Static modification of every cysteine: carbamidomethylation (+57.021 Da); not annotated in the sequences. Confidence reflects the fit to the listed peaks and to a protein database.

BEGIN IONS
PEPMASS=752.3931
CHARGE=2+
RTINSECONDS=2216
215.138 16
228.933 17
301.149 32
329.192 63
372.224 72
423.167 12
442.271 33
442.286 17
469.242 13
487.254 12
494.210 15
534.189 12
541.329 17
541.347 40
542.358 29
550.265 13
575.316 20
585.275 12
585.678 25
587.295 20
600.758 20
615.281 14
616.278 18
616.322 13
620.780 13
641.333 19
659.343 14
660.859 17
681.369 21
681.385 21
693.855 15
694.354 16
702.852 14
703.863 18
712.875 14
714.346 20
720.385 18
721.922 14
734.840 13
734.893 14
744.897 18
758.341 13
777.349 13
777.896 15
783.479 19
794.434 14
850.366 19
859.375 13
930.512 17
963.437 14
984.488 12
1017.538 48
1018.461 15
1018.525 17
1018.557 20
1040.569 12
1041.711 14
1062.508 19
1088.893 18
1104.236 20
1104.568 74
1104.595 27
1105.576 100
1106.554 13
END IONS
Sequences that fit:
1) VSNVSSM[Oxidation]EIVLGPR, probability 99%
Chemical formula: C63H110N18O22S
Bonds covered: 11 of 13
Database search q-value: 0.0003
Protein: DNA/RNA-binding protein Alba (albA, A0ABY6HSQ8)
Assigned peaks: 301.149 b3+ | 329.192 y3+ | 442.271 y4+ | 469.242 b5-H2O+ | 487.254 b5+ | 541.347 y5+ | 659.343 y12++ | 693.855 y13-H2O++ | 694.354 y13-NH3++ | 702.852 y13++ | 783.479 y7+ | 850.366 b8+ | 930.512 y8+ | 963.437 b9+ | 1017.538 y9+ | 1040.569 y10-CH4SO+ | 1062.508 b10+ | 1104.568 y10+ | 1105.576 y10+ iso1

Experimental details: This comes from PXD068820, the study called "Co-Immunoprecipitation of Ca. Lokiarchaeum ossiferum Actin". The sample was sourced from Candidatus Lokiarchaeum ossiferum. Conditions of this sample: material: formaldehyde-crosslinked cell lysate; treatment: anti-Lokiactin antibody pull-down; extract: immunoprecipitation, on-bead digest. Proteolysis was carried out with trypsin. Note that the instrument was timsTOF HT.